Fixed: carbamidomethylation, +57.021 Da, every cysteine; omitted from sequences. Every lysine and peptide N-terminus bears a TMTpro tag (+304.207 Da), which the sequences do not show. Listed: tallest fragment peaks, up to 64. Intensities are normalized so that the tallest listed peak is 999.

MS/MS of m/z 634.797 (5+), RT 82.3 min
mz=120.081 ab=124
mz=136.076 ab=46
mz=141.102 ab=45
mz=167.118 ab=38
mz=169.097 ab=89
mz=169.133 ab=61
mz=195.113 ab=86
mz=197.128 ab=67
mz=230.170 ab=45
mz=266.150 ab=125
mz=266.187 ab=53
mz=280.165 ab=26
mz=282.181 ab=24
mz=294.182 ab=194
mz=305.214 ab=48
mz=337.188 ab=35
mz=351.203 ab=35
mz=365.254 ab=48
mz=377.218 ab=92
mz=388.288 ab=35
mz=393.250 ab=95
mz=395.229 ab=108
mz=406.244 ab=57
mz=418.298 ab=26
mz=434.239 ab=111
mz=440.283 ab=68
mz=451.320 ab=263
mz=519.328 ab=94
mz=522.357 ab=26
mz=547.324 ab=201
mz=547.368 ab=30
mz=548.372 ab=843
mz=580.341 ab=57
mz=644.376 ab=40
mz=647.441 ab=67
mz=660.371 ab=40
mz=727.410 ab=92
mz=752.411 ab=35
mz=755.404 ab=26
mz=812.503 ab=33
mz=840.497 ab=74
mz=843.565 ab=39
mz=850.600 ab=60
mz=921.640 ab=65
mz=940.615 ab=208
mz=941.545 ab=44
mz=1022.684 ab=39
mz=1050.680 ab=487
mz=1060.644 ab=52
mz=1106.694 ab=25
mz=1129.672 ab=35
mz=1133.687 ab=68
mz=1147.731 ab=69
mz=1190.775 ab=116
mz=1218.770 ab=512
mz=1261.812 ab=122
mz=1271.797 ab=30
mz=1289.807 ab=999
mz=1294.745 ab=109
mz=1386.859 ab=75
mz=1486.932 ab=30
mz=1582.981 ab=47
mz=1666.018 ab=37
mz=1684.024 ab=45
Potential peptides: {"LKAEPAAPPVTPPAPALPPVVPK": "99%"}
Modified residues: only the fixed ones; Chemical formula: C132[13C]21H252N28[15N]6O36; Intensity explained: 79%; Cleavages seen: 15 of 22; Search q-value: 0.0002
Peaks accounted for:
141.102	PA-28 internal
167.118	PP-28 internal
169.097	PA internal
169.133	PV-28 internal
195.113	PP internal
197.128	PV internal
266.150	APP internal
282.181	PAL internal
294.182	PPV internal
305.214	intact tag
337.188	PAAP internal
393.250	PPVV internal
395.229	PPVT internal
418.298	b1
434.239	PAAPP internal
451.320	y1
547.324	PPAPAL internal
548.372	y2
647.441	y3
843.565	y5
850.600	b2
921.640	b3
940.615	y6
1022.684	a4
1050.680	b4
1060.644	y19^2
1147.731	b5
1190.775	a6
1218.770	b6
1261.812	a7
1271.797	b7-18
1289.807	b7
1386.859	b8
1486.932	y12
1582.981	b10
1666.018	b11-18
1684.024	b11

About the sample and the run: Origin (species): Rattus norvegicus. Recorded for this sample: material: hippocampus; time: young adult (8 weeks old at start); tmt mix: ethanol gavage and water gavage rats; fraction: 17. Proteolysis was carried out with trypsin. Analysis was carried out on Q Exactive HF.